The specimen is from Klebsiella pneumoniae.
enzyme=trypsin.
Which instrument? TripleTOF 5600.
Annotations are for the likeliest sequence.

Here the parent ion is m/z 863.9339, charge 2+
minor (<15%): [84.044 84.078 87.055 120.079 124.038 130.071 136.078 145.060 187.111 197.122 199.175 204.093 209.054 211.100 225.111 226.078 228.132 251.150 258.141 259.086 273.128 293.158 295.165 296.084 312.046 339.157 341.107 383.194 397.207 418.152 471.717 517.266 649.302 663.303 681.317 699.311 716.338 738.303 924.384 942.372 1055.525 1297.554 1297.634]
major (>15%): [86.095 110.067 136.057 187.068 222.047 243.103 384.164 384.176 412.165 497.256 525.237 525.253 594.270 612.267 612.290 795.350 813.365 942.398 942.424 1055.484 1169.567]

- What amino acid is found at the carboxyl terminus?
  Alanine (A).

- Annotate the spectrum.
  412.165 (b3+) | 525.253 (b4+) | 612.267 (b5+) | 699.311 (b6+) | 813.365 (b7+) | 942.398 (b8+) | 1055.484 (b9+) | 649.302 (b11++) | 187.068 (y2-NH3+) | 594.270 (b5-H2O+) | 795.350 (b7-H2O+) | 924.384 (b8-H2O+) | 84.044 (a1+) | 384.164 (a3+) | 497.256 (a4+) | 251.150 (int(HL)) | 86.095 (immonium L/I) | 87.055 (immonium N) | 136.078 (immonium Y)

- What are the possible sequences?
  [-17.0265]-QYHLSSNEINQIINA, confident

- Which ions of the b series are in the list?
  b3, b4, b5, b6, b7, b8, b9 and b11.

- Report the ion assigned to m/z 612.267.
  The signal at m/z 612.267 is annotated b5+: the first 5 residues (QYHLS), charge 1+.